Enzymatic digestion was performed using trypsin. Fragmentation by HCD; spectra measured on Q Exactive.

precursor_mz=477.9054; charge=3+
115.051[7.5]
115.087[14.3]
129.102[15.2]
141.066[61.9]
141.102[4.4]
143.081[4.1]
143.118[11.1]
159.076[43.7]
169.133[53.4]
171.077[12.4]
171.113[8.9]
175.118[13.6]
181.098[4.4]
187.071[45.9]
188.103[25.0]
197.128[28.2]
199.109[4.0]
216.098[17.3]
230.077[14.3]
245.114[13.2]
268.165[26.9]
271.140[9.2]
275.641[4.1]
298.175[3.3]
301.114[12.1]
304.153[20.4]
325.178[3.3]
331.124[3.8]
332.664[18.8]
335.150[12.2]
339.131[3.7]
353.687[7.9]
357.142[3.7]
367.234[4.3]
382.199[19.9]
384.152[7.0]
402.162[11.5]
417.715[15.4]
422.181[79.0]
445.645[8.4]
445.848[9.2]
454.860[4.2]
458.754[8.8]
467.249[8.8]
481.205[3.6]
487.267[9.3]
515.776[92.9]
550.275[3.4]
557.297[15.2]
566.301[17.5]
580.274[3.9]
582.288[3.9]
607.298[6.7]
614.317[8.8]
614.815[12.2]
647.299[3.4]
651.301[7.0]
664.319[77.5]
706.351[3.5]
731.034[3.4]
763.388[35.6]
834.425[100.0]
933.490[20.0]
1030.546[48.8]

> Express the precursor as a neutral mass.
Result 1430.694 Da; calc: (m/z − 1.00728) × 3.

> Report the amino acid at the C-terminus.
The residue is arginine (R).

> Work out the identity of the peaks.
mz,ion
143.12,internal VA-CO
159.08,a2
169.13,internal PV-CO
171.11,internal VA
175.12,y1
181.10,internal TP-H2O
187.07,b2
188.10,internal NT-CO
197.13,internal PV
199.11,internal TP
216.10,internal NT
230.08,internal DN
268.17,internal PVA
298.18,internal TPV
301.11,b3
331.12,internal DNT
332.66,y4 2+
335.15,y2
367.23,internal PVAV
382.20,y5 2+
384.15,b4-H2O
402.16,b4
417.72,y6 2+
422.18,y3
467.25,y7 2+
481.21,b5-H2O
515.78,y8 2+
557.30,y9-H2O 2+
566.30,y9 2+
580.27,b6-H2O
614.32,y10-H2O 2+
614.82,y10-NH3 2+
647.30,y4-NH3
664.32,y4
763.39,y5
834.43,y6
933.49,y7
1030.55,y8

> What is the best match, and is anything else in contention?
ADNTPVAVK[+114.0429]SC[+57.0215]R
Certainty: 99%
Other possibilities: -

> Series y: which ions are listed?
y1, y2, y3, y4, y5, y6, y7, y8 and y9.

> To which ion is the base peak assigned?
m/z 834.425: y6, the last 6 residues (AVKSCR), charge 1+.

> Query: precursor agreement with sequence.
Calculation gives m/z 477.9051, hence an error of +0.5 ppm.